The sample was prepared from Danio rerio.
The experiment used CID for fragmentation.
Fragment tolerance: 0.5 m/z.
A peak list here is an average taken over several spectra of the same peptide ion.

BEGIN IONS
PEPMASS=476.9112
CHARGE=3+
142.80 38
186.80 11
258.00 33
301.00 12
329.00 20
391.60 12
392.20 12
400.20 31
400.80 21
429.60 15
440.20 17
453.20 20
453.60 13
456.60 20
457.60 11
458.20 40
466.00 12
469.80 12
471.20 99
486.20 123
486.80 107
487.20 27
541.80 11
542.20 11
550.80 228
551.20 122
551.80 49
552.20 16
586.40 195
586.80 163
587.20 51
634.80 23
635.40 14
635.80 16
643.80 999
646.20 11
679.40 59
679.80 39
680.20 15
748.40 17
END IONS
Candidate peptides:
  AADAEGDVAALNRR - 99%
Backbone bonds with an ion: 6 of 13
Order not shown by the fragments: G6-D7, V8-R14
Peaks accounted for: 142.80 b2; 258.00 b3; 400.20 y7(2+); 453.20 y13(3+); 471.20 precursor-H2O(3+); 486.20 y9(2+); 550.80 y10(2+); 586.40 y11(2+); 634.80 y12-H2O(2+); 643.80 y12(2+); 679.40 y13(2+)